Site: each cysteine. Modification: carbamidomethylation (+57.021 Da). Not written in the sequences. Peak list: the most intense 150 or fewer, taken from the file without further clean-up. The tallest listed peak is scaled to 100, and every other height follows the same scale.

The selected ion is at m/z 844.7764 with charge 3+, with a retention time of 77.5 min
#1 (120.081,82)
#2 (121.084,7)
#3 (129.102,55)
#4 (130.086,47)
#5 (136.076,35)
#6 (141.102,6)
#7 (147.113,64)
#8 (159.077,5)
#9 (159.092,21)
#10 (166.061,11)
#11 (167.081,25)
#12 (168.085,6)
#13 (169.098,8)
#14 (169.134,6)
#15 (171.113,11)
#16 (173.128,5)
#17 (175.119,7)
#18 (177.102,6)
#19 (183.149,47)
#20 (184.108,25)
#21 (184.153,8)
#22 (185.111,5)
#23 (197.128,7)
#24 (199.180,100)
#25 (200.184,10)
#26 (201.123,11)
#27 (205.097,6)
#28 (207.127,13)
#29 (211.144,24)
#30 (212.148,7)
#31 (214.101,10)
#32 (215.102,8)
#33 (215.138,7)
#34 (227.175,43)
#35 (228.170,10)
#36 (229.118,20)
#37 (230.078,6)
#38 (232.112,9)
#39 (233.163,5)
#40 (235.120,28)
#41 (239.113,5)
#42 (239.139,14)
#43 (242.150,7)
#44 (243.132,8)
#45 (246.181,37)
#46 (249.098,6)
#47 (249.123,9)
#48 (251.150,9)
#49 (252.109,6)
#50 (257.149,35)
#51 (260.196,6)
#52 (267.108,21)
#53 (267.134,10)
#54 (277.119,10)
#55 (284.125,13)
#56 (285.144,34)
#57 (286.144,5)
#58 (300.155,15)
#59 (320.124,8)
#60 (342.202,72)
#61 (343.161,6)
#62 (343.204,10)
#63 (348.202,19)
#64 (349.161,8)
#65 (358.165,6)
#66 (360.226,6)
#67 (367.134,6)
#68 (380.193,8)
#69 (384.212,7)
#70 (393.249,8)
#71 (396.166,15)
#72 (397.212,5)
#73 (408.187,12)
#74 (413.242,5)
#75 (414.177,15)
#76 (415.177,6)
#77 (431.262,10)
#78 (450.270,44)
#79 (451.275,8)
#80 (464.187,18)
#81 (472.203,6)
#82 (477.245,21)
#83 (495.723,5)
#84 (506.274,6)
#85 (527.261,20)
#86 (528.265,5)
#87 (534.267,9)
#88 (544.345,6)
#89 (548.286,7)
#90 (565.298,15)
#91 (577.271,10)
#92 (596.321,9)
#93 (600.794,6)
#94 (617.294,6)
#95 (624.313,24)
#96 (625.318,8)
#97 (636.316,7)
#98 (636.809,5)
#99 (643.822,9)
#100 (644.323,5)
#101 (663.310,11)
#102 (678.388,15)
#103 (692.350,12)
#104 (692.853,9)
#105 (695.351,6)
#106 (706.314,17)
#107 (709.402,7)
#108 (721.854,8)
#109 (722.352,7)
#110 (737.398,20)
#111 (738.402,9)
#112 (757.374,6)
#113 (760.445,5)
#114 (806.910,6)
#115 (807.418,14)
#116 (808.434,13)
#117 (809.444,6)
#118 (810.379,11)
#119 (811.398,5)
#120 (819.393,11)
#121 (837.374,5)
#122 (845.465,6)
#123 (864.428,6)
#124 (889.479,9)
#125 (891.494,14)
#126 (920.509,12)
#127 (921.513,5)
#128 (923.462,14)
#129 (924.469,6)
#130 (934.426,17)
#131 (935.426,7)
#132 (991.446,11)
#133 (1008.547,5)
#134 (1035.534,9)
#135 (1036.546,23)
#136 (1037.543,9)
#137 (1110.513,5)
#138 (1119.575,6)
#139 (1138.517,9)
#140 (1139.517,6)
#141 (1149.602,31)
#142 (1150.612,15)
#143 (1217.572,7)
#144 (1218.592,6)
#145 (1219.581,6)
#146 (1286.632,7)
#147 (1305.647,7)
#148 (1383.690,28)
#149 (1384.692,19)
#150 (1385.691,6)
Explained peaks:
mz,ion
199.180,a_2
120.081,immonium F
342.202,b_3
147.113,y_1
129.102,y_1-H2O
130.086,y_1-NH3
450.270,y_4
227.175,b_2
246.181,y_2
1383.690,y_12
624.313,int. PLHEF
1036.546,b_9
477.245,int. PLHE
737.398,int. PLHEFL
527.261,int. LHEF
348.202,int. PLH
1384.692,y_12 13C
464.187,int. PHND
706.314,int. PHNDLE
300.155,int. LDA
414.177,int. HEF
396.166,int. HEF-H2O
565.298,y_5
678.388,y_6
807.418,y_7
284.125,int. DAP
920.509,y_8
692.350,y_12^2+
228.170,y_2-H2O
343.204,b_3 13C
577.271,int. PHNDL
200.184,a_2 13C
889.479,b_8
692.853,y_12^2+ 13C
643.822,y_11^2+
738.402,int. PLHEFL 13C
1037.543,b_9 13C
1035.534,y_9
320.124,int. DGF
349.161,int. PHN
625.318,int. PLHEF 13C
451.275,y_4 13C
380.193,int. LHE
393.249,y_3
197.128,y_3^2+
1286.632,y_11
121.084,immonium F 13C
472.203,int. NDLE
806.910,b_14^2+
343.161,int. NDL
415.177,int. HEF 13C
367.134,int. HND
1385.691,y_12 13C2
921.513,y_8 13C
528.265,int. LHEF 13C
1008.547,a_9
644.323,y_11^2+ 13C
413.242,b_4
Putative peptide: LLDAPLHEFLPHNDLELDGFVK
Match confidence: 99%
Molecular formula: C118H178N28O34 | Mass error: +0.5 ppm | Bond coverage: 16 of 21 | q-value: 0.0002 | Protein: Pyruvate, phosphate dikinase (TDE_0844, Q73PF5) | Protein positions: 607-628 | Protein's organism: Treponema denticola | Measured neutral mass: 2531.307 Da | Order not fixed by the main ion series: P5-E8, H12-N13

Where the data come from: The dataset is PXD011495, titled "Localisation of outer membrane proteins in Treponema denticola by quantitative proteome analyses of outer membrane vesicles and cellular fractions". The sample was obtained from Treponema denticola ATCC 35405. Label-free proteomics of Treponema denticola outer membrane vesicles and cellular fractions to localise outer membrane proteins and lipoproteins. Whole cell samples are compared with other fractions across replicates. The sample: strain: ATCC 35405. enzyme=trypsin. The experiment used Q Exactive as its mass spectrometer.